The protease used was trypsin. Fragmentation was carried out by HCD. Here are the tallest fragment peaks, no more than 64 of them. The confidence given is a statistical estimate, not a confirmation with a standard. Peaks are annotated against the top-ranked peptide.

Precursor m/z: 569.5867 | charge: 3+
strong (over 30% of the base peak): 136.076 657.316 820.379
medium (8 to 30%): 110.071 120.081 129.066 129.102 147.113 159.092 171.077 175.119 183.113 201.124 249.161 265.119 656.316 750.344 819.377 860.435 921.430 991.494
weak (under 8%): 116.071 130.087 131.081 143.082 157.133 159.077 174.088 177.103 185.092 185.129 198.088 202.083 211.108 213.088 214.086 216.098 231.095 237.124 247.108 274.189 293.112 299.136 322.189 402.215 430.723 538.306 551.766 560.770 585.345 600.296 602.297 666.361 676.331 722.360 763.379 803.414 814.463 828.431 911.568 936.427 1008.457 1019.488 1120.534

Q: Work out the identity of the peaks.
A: 110.071 -> imm H, 120.081 -> imm F, 136.076 -> imm Y, 175.119 -> y1, 265.119 -> a2, 293.112 -> b2, 402.215 -> y6^2, 538.306 -> y4, 551.766 -> y9-H2O^2, 560.770 -> y9^2, 666.361 -> y5, 803.414 -> y6, 1019.488 -> y8, 1120.534 -> y9

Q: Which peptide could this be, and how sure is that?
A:
- YEFM[+15.9949]TSEHQYISR [near certain]

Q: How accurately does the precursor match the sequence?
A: Theoretical m/z 569.5875; mass error -1.4 ppm.

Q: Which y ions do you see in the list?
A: y1, y4, y5, y6, y8 and y9.

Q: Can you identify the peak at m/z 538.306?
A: The peak at m/z 538.306 is y4: the last 4 residues (YISR), charge 1+.

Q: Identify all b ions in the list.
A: b2.